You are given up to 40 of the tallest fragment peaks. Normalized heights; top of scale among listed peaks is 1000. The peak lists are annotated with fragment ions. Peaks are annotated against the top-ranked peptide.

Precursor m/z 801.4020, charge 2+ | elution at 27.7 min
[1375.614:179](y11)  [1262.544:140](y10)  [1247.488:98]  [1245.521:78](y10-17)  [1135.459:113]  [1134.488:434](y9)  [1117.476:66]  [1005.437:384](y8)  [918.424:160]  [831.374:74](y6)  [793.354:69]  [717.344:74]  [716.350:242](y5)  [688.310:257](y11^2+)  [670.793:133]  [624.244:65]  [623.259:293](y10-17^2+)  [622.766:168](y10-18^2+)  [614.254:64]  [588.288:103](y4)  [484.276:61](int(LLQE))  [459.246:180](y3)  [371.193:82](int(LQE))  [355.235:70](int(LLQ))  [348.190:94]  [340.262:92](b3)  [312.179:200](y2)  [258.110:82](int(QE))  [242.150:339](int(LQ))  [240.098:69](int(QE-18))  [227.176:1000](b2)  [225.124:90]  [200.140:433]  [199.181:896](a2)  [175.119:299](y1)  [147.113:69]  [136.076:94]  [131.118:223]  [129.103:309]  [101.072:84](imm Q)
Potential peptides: {"ILLQESSDQEFHR": "very high, 99%"}
PTMs: none; Chemical formula: C69H108N20O24; Calculated monoisotopic mass: 1600.7845 Da; Mass error: +3.1 ppm; Bond coverage: 10 of 12; Order not shown by the fragments: none

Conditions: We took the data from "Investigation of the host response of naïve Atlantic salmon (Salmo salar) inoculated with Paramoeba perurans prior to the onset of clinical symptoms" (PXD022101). Organism: Salmo salar. Serum diluted in Tris/SDS buffer, reduced with DTT, FASP clean-up, iodoacetamide alkylation, trypsin digestion, C18 StageTip desalting; 60 min C18 nanoLC gradient, Q Exactive data-dependent top-12 HCD, label-free. Experimental condition: material: blood serum. Proteolysis was carried out with trypsin. Instrument and fragmentation method: Q Exactive, HCD.